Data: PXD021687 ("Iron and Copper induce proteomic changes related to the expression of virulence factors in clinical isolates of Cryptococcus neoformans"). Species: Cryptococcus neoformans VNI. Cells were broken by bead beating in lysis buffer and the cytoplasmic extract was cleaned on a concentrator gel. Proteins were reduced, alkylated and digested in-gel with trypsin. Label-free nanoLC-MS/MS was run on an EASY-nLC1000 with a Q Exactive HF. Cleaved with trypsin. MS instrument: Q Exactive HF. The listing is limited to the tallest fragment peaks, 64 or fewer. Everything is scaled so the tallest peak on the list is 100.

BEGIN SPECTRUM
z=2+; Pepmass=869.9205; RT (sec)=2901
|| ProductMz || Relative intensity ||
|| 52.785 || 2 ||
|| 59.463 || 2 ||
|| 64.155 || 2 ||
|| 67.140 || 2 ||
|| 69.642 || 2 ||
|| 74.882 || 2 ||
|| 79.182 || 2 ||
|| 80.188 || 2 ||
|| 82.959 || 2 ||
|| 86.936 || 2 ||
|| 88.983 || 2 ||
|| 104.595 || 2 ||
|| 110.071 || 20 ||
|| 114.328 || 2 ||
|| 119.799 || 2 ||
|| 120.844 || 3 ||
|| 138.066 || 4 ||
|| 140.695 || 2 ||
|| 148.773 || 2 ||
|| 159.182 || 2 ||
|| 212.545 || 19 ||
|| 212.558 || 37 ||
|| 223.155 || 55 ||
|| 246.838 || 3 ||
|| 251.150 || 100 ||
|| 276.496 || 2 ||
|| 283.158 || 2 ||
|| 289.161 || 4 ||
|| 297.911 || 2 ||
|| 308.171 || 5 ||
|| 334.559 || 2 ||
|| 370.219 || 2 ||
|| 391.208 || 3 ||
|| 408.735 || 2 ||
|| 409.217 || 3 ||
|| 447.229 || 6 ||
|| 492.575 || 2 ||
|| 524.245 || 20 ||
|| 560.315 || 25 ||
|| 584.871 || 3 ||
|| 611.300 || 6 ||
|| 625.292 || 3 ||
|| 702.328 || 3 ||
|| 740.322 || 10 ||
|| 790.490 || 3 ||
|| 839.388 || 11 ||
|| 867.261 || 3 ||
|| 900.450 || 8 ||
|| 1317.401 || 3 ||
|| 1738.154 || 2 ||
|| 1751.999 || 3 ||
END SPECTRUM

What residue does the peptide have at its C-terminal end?
That is arginine (R).

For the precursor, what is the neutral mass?
1737.826 Da. Working: subtract the proton mass 1.00728 from the m/z, then multiply by 2.

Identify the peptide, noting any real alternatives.
HIGTDTDVPAGDIGTGGR (99%)

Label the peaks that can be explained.
mz,ion
110.071,immonium H
223.155,a2
251.150,b2
289.161,y3
308.171,b3
391.208,b4-H2O
409.217,b4
447.229,y5
524.245,b5
560.315,y6
625.292,b6
740.322,b7
839.388,b8
900.450,y10

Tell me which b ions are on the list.
b2, b3, b4, b5, b6, b7 and b8.

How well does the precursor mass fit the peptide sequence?
The expected m/z is 869.9214, making the error -1.0 ppm.

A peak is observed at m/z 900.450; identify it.
mz=900.450; ion=y10; description=the last 10 residues (PAGDIGTGGR), charge 1+